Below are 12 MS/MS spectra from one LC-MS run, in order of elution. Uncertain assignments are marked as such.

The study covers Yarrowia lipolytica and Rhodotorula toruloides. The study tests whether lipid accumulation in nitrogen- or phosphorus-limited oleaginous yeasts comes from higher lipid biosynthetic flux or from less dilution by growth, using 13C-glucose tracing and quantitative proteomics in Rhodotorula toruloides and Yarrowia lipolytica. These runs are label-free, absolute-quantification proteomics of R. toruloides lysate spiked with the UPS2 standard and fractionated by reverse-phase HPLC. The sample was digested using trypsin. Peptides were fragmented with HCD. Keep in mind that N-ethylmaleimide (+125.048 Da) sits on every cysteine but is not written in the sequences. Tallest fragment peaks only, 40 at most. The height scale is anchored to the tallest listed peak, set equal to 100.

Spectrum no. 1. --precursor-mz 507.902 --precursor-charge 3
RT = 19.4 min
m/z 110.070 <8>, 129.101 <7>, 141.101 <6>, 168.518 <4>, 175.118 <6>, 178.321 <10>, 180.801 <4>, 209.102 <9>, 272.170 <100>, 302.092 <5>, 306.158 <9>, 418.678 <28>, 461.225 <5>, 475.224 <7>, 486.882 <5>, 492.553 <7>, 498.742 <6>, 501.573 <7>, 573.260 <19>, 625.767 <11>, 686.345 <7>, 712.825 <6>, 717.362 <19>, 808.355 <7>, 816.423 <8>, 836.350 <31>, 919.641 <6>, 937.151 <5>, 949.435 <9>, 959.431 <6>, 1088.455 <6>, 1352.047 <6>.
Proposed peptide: PAGAHESGEIGEDPR (90%)
Intensity explained: 68%
Backbone bonds with an ion: 6 of 14
Specificity: one end was not made by the enzyme
Ions assigned: Imm-H 110.070 | a2 141.101 | y1 175.118 | int(AH) 209.102 | y2 272.170 | b9++ 418.678 | b10++ 475.224 | y5 573.260 | b13++ 625.767 | y6 686.345 | y14++ 712.825 | a9 808.355 | b9 836.350 | b10 949.435 | y9 959.431

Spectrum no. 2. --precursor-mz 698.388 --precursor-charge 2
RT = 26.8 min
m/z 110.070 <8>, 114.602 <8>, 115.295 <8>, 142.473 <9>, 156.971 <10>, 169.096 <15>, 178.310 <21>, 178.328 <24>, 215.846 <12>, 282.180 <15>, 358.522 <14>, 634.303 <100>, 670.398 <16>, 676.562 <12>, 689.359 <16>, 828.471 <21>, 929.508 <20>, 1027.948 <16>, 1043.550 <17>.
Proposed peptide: PALANTSAAGAPARK (90%)
Intensity explained: 29%
Backbone bonds with an ion: 6 of 14
Specificity: one end was not made by the enzyme
Ions assigned: b2 169.096 | b3 282.180 | y7 670.398 | y9 828.471 | y10 929.508 | y11 1043.550

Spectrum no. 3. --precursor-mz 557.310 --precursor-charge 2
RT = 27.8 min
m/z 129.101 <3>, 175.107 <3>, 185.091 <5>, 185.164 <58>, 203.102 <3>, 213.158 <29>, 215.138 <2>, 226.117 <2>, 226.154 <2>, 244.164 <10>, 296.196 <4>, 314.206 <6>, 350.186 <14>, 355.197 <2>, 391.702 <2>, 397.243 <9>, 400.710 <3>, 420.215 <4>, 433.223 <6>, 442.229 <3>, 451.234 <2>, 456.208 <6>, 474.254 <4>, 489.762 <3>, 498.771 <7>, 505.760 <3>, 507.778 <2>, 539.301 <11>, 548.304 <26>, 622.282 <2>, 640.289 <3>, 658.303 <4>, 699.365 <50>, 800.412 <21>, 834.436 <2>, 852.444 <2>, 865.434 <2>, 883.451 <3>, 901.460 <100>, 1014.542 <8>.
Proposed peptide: VLTTPQTEPK (99%)
Intensity explained: 91%
Backbone bonds with an ion: 6 of 9
Specificity: one end was not made by the enzyme
Ions assigned: y1-H2O 129.101 | int(TT-CO) 175.107 | int(TT-H2O) 185.091 | a2 185.164 | int(TT) 203.102 | b2 213.158 | int(LT) 215.138 | int(PQ) 226.117 | y2-H2O 226.154 | y2 244.164 | b3-H2O 296.196 | b3 314.206 | y6++ 350.186 | y3-H2O 355.197 | y7-H2O++ 391.702 | b4-H2O 397.243 | y7++ 400.710 | y8-H2O++ 442.229 | y8++ 451.234 | int(PQTE) 456.208 | y4 474.254 | y9-H2O++ 498.771 | y9++ 507.778 | p-H2O++ 548.304 | y6 699.365 | y7 800.412 | b8-H2O 852.444 | y8-H2O 883.451 | y8 901.460 | y9 1014.542

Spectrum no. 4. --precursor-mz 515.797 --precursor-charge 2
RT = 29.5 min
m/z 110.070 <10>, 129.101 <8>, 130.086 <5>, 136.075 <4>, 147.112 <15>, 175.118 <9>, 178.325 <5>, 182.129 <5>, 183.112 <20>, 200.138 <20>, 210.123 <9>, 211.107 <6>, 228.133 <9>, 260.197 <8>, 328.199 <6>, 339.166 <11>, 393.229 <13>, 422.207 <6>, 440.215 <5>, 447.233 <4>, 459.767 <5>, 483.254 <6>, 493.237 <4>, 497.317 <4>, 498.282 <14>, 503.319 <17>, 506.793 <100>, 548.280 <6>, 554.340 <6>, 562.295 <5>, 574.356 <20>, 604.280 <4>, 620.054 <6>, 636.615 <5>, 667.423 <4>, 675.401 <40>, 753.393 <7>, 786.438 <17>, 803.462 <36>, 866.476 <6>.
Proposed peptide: QVQTAGSVLK (99%)
Intensity explained: 72%
Backbone bonds with an ion: 6 of 9
Ions assigned: y1-H2O 129.101 | y1-NH3 130.086 | y1 147.112 | a2 200.138 | b2-H2O 210.123 | b2-NH3 211.107 | b2 228.133 | y2 260.197 | a3 328.199 | b3-NH3 339.166 | y8-H2O++ 393.229 | b4-NH3 440.215 | y5 503.319 | p-H2O++ 506.793 | y6 574.356 | y7 675.401 | b8-H2O 753.393 | y8-NH3 786.438 | y8 803.462 | b9-H2O 866.476

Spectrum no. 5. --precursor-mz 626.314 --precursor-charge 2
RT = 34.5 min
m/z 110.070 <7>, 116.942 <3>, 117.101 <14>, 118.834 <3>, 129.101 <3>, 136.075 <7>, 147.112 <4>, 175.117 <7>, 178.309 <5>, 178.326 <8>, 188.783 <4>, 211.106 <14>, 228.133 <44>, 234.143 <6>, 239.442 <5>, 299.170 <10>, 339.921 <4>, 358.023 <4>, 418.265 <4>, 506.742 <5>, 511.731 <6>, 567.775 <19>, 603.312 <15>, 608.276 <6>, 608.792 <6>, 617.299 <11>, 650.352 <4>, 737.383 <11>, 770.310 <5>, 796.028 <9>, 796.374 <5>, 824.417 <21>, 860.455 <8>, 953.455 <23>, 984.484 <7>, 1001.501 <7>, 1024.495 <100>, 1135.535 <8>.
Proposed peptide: VQAESSMTALSK (99%)
Intensity explained: 63%
Backbone bonds with an ion: 8 of 11
Specificity: one end was not made by the enzyme
Ions assigned: y1-H2O 129.101 | y1 147.112 | b2-NH3 211.106 | b2 228.133 | y2 234.143 | b3 299.170 | y4 418.265 | y11-H2O++ 567.775 | y6 650.352 | y7 737.383 | y8 824.417 | y9 953.455 | y10 1024.495 | y11-NH3 1135.535

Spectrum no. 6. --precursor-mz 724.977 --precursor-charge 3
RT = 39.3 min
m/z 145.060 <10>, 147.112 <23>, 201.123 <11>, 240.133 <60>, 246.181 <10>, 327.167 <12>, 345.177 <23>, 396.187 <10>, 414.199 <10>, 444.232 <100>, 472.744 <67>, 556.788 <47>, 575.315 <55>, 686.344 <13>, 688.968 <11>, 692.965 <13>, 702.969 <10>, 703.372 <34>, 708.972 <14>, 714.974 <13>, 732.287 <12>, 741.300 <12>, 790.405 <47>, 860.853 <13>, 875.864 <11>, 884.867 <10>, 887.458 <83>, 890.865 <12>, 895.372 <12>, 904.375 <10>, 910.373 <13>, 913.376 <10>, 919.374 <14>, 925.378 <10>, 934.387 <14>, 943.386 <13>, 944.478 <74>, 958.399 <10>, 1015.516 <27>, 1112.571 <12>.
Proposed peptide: GSLSSSISSDSPAGPSQGSNAVK and an iron(III) ion in place of three protons (+52.911 Da), position not fixed by the fragments (90%)
Ions assigned: b2 145.060 | y1 147.112 | int(SL) 201.123 | b3-H2O 240.133 | y2 246.181 | b4-H2O 327.167 | b4 345.177 | b5-H2O 414.199 | y9++ 444.232 | y10++ 472.744 | y12++ 556.788 | y6 575.315 | y7-NH3 686.344 | y7 703.372 | y8 790.405 | y9 887.458 | y10 944.478 | y20++ 958.399 | y11 1015.516 | y12 1112.571

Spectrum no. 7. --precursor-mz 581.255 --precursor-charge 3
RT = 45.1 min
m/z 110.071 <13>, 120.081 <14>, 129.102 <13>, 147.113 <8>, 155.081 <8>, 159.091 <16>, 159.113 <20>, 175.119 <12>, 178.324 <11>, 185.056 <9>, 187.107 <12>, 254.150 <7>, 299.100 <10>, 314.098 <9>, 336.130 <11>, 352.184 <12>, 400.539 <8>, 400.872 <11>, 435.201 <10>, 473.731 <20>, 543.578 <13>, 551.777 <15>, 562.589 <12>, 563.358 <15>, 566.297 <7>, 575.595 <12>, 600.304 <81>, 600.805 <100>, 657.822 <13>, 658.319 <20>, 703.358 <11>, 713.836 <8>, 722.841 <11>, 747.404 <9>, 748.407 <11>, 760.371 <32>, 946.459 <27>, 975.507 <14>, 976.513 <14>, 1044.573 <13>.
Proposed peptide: GGSD[-18.0106]EDPGVWGHEYVR (35%) / GGS[-18.0106]DEDPGVWGHEYVR (25%) / GGSDE[-18.0106]DPGVWGHEYVR (20%)
The fragments leave the site open.
Ions assigned under the best match: Imm-H 110.071 | int(PG) 155.081 | Imm-W 159.091 | y1 175.119 | int(SD[-18.0106]) 185.056 | int(PGV) 254.150 | b4 299.100 | int(SD[-18.0106]E) 314.098 | y5++ 352.184 | y7++ 473.731 | y9++ 551.777 | y4 566.297 | y10++ 600.304 | y10++ 13C 600.805 | y11++ 657.822 | y11++ 13C 658.319 | y5 703.358 | y12-NH3++ 713.836 | y6 760.371 | y7 946.459

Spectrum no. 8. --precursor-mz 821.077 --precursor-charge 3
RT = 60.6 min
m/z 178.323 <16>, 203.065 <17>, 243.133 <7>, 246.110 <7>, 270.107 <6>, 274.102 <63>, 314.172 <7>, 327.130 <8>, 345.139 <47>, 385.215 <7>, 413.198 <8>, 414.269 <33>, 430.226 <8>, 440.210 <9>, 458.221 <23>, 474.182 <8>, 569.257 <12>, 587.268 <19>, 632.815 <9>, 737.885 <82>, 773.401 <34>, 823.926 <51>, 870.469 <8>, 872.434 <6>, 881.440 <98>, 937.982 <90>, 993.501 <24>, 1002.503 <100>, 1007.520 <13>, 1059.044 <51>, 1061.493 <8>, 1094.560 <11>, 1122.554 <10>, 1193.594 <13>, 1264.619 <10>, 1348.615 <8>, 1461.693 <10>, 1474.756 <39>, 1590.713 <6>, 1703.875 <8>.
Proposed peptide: SDAALEIDTAPLAADHANEAAPAVK (99%)
Intensity explained: 91%
Backbone bonds with an ion: 15 of 24
Specificity: one end was not made by the enzyme
Ions assigned: b2 203.065 | int(LE) 243.133 | a3 246.110 | b3 274.102 | int(ALE) 314.172 | b4-H2O 327.130 | b4 345.139 | y4 414.269 | a5 430.226 | b5-H2O 440.210 | b5 458.221 | b6-H2O 569.257 | b6 587.268 | y13++ 632.815 | y15++ 737.885 | y16++ 773.401 | y17++ 823.926 | y9 870.469 | y18-H2O++ 872.434 | y18++ 881.440 | y19++ 937.982 | y20-H2O++ 993.501 | y20++ 1002.503 | y10 1007.520 | y21++ 1059.044 | y22++ 1094.560 | y11 1122.554 | y12 1193.594 | y13 1264.619 | y15 1474.756

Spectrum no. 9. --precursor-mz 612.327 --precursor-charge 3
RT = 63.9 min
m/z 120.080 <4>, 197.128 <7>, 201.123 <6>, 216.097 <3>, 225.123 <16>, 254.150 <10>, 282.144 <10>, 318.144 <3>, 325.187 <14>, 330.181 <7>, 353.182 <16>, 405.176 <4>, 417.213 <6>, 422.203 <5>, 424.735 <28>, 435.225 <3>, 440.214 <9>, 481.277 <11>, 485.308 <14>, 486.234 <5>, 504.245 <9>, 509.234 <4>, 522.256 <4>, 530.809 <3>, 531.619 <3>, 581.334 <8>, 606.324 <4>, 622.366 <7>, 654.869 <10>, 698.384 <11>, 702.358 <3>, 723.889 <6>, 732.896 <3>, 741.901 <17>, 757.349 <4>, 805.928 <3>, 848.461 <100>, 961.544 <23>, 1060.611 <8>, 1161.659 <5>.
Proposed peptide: [-18.0106]-ELGASSFTVIPEHPQLK (75%)
Ions assigned: Imm-F 120.080 | a2 197.128 | int(TV) 201.123 | int(GAS) 216.097 | b2 225.123 | a3 254.150 | b3 282.144 | a4 325.187 | b4 353.182 | b5-H2O 422.203 | y7++ 424.735 | int(SFTV) 435.225 | b5 440.214 | y8++ 481.277 | y4 485.308 | b6-H2O 509.234 | y9++ 530.809 | y10++ 581.334 | p-H2O+++ 606.324 | y5 622.366 | y11++ 654.869 | y12++ 698.384 | int(PEHPQL) 702.358 | y13-H2O++ 732.896 | y13++ 741.901 | b8-H2O 757.349 | y15++ 805.928 | y7 848.461 | y8 961.544 | y9 1060.611 | y10 1161.659

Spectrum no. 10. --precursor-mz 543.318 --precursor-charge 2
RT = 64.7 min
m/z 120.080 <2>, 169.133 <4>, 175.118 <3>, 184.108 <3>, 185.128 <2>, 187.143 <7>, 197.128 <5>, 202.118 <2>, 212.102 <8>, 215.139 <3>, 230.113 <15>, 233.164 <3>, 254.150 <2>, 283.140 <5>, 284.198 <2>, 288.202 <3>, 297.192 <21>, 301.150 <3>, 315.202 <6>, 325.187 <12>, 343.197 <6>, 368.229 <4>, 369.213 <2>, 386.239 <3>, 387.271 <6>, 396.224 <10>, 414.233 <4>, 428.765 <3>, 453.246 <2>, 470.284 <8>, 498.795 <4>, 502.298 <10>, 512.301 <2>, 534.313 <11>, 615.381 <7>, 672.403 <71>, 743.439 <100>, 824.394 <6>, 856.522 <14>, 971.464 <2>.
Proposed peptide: AGTIAGLDVLR (99%)
Intensity explained: 84%
Backbone bonds with an ion: 8 of 10
Specificity: one end was not made by the enzyme
Ions assigned: y1 175.118 | int(IA) 185.128 | int(TI-CO) 187.143 | int(TI-H2O) 197.128 | a3 202.118 | b3-H2O 212.102 | int(TI) 215.139 | b3 230.113 | y2 288.202 | a4 315.202 | b4-H2O 325.187 | b4 343.197 | a5 386.239 | y3 387.271 | b5-H2O 396.224 | b5 414.233 | y8++ 428.765 | b6-H2O 453.246 | y9-H2O++ 470.284 | y10-H2O++ 498.795 | y4 502.298 | p-H2O++ 534.313 | y5 615.381 | y6 672.403 | y7 743.439 | y8 856.522

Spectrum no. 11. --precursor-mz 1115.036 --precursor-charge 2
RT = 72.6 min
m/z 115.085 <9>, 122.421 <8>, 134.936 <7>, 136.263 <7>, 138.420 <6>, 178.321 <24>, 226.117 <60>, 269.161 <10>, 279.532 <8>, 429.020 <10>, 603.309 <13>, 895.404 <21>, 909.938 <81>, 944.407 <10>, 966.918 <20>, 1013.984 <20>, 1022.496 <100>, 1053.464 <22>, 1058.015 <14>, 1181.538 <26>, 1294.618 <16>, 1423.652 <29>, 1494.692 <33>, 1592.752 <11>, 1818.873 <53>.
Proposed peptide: NAPQPNLAEIQSAYEAGWNR (99%)
Intensity explained: 77%
Backbone bonds with an ion: 9 of 19
Specificity: one end was not made by the enzyme
Ions assigned: int(PQ) 226.117 | y7 895.404 | y16++ 909.938 | y18-NH3++ 1013.984 | y18++ 1022.496 | y9 1053.464 | y19++ 1058.015 | y10 1181.538 | y11 1294.618 | y12 1423.652 | y13 1494.692 | y16 1818.873

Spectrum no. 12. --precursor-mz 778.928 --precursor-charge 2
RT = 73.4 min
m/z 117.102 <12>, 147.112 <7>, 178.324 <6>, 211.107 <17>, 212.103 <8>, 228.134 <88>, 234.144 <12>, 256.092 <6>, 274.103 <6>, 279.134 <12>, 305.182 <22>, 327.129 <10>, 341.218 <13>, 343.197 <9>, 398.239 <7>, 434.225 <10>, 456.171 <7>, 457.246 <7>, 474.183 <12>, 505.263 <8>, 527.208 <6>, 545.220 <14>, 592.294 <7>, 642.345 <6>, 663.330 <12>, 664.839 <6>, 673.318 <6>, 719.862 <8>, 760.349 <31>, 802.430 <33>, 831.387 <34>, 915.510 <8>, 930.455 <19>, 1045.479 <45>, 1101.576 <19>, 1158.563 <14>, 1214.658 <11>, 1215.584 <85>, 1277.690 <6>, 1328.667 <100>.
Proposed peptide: ASALIDALPGN[+0.9840]SLVSK (80%)
Ions assigned: y1 147.112 | b3-H2O 212.103 | y2 234.144 | b4 343.197 | b7 642.345 | y8 802.430 | y9 915.510 | y11 1101.576 | y12 1214.658